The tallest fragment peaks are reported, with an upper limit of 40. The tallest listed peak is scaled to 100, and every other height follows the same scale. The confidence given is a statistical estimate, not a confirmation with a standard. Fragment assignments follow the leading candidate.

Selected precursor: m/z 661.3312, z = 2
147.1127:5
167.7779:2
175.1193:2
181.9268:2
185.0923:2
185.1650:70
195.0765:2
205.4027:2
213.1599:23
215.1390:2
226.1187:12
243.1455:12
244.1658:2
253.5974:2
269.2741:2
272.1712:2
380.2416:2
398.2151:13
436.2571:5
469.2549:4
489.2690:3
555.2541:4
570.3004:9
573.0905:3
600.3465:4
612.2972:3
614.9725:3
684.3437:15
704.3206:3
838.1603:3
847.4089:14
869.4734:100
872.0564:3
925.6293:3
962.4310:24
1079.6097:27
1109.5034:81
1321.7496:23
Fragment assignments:
- 147.1127: y1
- 398.2151: y3
- 469.2549: y4
- 570.3004: y5
- 684.3437: y6
- 847.4089: y7
- 962.4310: y8
- 1109.5034: y9
- 555.2541: y9^2+
- 213.1599: b2
- 243.1455: y2-18
- 185.1650: a2
Peptide matches: {"VIFDYNTAHNK": "99%"}
PTMs: none
Monoisotopic mass: 1320.6463 Da
Error: +1.2 ppm
Protein match: E3 ubiquitin/ISG15 ligase TRIM25 (Trim25, Q61510)
Protein positions: 464-474
Precursor neutral mass: 1320.648 Da
Order taken from the database: V1-I2, H9-N10

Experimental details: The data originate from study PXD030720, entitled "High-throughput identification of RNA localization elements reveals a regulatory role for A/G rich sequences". Source organism: Mus musculus. Experimental condition: material: RNA pull-down eluate from differentiated neuronal cell lysate; extract: desthiobiotinylated RNA affinity purification. Enzyme: trypsin. Instrument used: Q Exactive HF. Fragment peaks have been charge-reduced to 1+ wherever their charge could be determined.